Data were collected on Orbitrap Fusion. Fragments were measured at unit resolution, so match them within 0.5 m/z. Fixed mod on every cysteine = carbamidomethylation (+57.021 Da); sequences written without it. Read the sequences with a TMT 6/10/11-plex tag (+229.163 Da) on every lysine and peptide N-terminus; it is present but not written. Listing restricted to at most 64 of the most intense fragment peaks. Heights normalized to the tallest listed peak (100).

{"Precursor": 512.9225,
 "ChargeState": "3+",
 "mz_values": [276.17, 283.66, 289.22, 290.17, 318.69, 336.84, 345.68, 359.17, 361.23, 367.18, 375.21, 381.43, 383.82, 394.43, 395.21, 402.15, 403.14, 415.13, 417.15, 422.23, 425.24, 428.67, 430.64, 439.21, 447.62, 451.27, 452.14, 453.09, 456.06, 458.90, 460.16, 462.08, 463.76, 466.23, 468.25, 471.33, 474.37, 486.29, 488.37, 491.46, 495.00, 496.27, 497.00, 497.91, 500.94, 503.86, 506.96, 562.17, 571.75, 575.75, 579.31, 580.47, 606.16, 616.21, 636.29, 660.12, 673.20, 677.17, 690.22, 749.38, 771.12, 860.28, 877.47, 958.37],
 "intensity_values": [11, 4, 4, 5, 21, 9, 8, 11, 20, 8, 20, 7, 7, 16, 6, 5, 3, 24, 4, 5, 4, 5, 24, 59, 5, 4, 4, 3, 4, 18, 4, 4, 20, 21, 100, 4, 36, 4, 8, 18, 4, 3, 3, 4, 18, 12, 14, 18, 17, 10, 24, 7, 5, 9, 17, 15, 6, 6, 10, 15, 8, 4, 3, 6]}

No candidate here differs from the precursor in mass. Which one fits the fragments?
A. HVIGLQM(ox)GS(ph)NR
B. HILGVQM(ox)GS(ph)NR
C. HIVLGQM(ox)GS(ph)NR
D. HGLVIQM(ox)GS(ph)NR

A - HVIGLQM(ox)GS(ph)NR. Tally of matched b and y ions: 16 for A, 9 for B, 12 for C and 13 for D.

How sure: high
Fragment matches:
289.22: y2
290.17: b3(2+)
318.69: b4(2+)
345.68: y6-H3PO4(2+)
367.18: b1
375.21: b5(2+)
394.43: y6(2+)
402.15: y7-H3PO4(2+)
415.13: y4-H3PO4
439.21: b6(2+)
451.27: y7(2+)
456.06: y3
466.23: b2
503.86: b7-H2O(2+)
506.96: precursor-H2O(3+)
562.17: y5-H3PO4
575.75: b9-H3PO4(2+)
579.31: b3
580.47: b3 M+1
616.21: b9-NH3(2+) or b9-H2O(2+)
636.29: b4
660.12: y5
690.22: y6-H3PO4
749.38: b5
860.28: y8-H3PO4
877.47: b6
958.37: y8